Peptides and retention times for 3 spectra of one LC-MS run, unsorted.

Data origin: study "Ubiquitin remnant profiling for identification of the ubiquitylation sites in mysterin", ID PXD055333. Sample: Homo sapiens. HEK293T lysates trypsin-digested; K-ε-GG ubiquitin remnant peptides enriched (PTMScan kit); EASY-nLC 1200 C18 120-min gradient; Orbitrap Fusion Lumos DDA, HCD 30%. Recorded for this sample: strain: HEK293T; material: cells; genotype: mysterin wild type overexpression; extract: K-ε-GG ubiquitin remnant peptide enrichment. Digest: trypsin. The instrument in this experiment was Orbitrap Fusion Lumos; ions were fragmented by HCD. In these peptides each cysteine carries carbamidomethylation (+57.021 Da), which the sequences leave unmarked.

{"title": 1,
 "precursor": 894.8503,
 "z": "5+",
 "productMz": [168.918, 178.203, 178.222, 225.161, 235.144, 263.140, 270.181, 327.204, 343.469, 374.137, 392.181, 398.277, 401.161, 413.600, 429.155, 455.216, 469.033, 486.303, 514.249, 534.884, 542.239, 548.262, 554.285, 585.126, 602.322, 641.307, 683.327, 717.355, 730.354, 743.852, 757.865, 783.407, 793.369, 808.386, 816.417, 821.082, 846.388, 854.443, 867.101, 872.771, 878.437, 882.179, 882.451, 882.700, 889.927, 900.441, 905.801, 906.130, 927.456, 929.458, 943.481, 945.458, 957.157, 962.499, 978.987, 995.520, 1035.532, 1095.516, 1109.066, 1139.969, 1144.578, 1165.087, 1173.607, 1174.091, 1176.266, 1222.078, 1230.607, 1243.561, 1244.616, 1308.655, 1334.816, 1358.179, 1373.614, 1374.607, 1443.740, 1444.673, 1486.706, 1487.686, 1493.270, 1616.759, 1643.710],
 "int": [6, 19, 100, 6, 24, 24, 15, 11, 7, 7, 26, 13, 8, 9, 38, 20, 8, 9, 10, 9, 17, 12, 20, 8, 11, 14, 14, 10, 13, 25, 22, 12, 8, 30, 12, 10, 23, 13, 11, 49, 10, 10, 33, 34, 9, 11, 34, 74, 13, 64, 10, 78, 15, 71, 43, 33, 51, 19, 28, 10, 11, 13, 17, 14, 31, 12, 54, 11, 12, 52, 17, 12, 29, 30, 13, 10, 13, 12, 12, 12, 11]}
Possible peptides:
* YVEPIEDVPCGNIVGLVGVDQFLVK(gg)TGTITTFEHAHNMR - 99%
Annotated peaks: 235.14 [a(2)] | 263.14 [b(2)] | 270.18 [IVG internal] | 327.20 [NIV internal] | 392.18 [b(3)] | 429.16 [PCGN internal] | 455.22 [PIED internal] | 542.24 [PCGNI internal] | 554.29 [PIEDV internal] | 602.32 [b(5)] | 641.31 [PCGNIV internal] | 757.87 [y(13)++] | 808.39 [y(14)++] | 846.39 [b(7)] | 872.77 [y(22)+++] | 905.80 [y(23)+++] | 906.13 [y(23)+++ 13C] | 927.46 [b(8)-H2O] | 929.46 [y(15)++] | 943.48 [y(24)+++] | 945.46 [b(8)] | 962.50 [y(25)+++] | 978.99 [y(16)++] | 995.52 [y(26)+++] | 1035.53 [y(17)++] | 1109.07 [y(18)++] | 1230.61 [y(20)++] | 1243.56 [y(10)] | 1308.66 [y(22)++] | 1358.18 [y(23)++] | 1373.61 [b(12)] | 1374.61 [b(12) 13C] | 1486.71 [b(13)]
Recorded at 101.3 min

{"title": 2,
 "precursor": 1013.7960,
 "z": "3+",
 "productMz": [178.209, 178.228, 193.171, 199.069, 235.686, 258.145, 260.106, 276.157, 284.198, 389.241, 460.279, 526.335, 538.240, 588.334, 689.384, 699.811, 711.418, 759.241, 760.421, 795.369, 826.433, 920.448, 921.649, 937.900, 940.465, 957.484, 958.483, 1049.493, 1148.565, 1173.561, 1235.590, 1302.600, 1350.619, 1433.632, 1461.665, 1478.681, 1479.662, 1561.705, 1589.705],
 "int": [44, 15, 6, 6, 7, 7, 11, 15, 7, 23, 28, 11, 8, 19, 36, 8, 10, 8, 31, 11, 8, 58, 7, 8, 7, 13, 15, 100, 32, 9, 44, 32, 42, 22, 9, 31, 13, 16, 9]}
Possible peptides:
* AVIK(gg)NADMSEEMQQDSVECATQALEK - 99%
Annotated peaks: 258.15 [y(2)-H2O] | 260.11 [MQ internal] | 276.16 [y(2)] | 284.20 [b(3)] | 389.24 [y(3)] | 460.28 [y(4)] | 526.34 [b(4)] | 588.33 [y(5)] | 689.38 [y(6)] | 711.42 [b(6)] | 760.42 [y(7)] | 795.37 [y(14)-NH3++] | 826.43 [b(7)] | 920.45 [y(8)] | 937.90 [b(16)-NH3++] | 940.47 [b(8)-NH3] | 957.48 [b(8)] | 958.48 [b(8) 13C] | 1049.49 [y(9)] | 1148.57 [y(10)] | 1173.56 [b(10)] | 1235.59 [y(11)] | 1302.60 [b(11)] | 1350.62 [y(12)] | 1433.63 [b(12)] | 1461.67 [y(13)-NH3] | 1478.68 [y(13)] | 1561.71 [b(13)] | 1589.71 [y(14)-NH3]
Recorded at 72.3 min

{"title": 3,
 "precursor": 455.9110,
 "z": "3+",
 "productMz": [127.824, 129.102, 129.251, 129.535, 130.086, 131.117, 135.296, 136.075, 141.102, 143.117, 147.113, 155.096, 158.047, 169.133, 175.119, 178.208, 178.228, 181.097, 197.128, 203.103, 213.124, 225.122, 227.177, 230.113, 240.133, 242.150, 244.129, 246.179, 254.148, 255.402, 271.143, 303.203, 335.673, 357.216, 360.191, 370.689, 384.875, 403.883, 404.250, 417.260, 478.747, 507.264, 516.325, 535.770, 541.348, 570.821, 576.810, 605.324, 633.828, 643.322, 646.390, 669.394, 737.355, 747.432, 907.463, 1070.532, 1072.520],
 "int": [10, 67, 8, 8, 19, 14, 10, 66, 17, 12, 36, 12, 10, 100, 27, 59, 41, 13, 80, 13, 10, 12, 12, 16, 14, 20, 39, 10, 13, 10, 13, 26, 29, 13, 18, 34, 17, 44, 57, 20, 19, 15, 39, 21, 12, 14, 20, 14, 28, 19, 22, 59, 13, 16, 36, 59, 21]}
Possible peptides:
* VPVYCTK(gg)TGVK - 99%
Annotated peaks: 129.10 [y(1)-H2O] | 130.09 [y(1)-NH3] | 136.08 [imm Y] | 147.11 [y(1)] | 169.13 [a(2)] | 197.13 [b(2)] | 246.18 [y(2)] | 303.20 [y(3)] | 360.19 [PVY internal] | 404.25 [y(4)] | 535.77 [y(8)++] | 633.83 [y(10)++] | 646.39 [y(5)] | 747.43 [y(6)] | 907.46 [y(7)] | 1070.53 [y(8)]
Recorded at 41.7 min